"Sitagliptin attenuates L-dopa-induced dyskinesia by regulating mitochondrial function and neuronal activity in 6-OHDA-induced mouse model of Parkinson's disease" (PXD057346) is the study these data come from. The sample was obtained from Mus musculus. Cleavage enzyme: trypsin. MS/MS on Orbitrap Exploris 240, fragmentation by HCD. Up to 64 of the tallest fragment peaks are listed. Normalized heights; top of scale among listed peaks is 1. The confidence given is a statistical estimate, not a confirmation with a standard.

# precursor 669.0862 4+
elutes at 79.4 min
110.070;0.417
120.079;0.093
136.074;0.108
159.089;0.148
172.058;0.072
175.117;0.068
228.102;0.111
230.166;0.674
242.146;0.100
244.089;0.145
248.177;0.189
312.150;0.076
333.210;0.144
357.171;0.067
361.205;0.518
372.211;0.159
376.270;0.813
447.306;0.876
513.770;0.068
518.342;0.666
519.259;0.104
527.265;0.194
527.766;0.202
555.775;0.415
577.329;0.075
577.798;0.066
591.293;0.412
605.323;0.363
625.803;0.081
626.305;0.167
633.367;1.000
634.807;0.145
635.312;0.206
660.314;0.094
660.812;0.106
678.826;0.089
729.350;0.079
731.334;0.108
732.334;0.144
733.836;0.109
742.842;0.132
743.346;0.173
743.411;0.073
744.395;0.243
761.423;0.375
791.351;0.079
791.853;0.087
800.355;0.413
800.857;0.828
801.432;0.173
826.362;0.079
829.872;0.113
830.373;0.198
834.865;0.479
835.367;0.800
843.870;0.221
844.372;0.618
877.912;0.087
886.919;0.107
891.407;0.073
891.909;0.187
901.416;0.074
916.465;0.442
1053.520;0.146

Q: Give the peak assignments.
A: 376.270 = y1 +K[+229.1629]; 447.306 = y2 +A; 518.342 = y3 +A; 633.367 = y4 +D; 761.423 = y5 +Q; 361.205 = b1 +[+229.1629]-M; 605.323 = b3 +PF; 916.465 = b6 +PVN[+0.9840]; 1053.520 = b7 +H; 527.265 = b7^2+; 555.775 = b8^2+ +G; 591.293 = b9^2+ +A; 634.807 = b10^2+ +S; 742.842 = b12^2+ +SE; 800.355 = b13^2+ +D; 843.870 = b14^2+ +S; 743.411 = y5-18; 744.395 = y5-17; 372.211 = y5-18^2+; 625.803 = b10-18^2+; 733.836 = b12-18^2+; 791.351 = b13-18^2+; 834.865 = b14-18^2+; 891.407 = b15-18^2+; 333.210 = a1; 577.329 = a3; 242.146 = internal-LQ; 244.089 = internal-QD; 312.150 = internal-PVN[+0.9840]; 357.171 = internal-LQD; 110.070 = Imm-H; 120.079 = Imm-F; 230.166 = whole tag; 527.766 = b7^2+ isotope; 635.312 = b10^2+ isotope; 743.346 = b12^2+ isotope; 791.853 = b13-18^2+ isotope; 835.367 = b14-18^2+ isotope

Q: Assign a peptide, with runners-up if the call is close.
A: [+229.1629]-MPFPVN[+0.9840]HGASSEDSLLQDAAK[+229.1629]
Reliability: 99%

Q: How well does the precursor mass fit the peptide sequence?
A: Theoretical m/z = 669.0953, thus error = -13.6 ppm.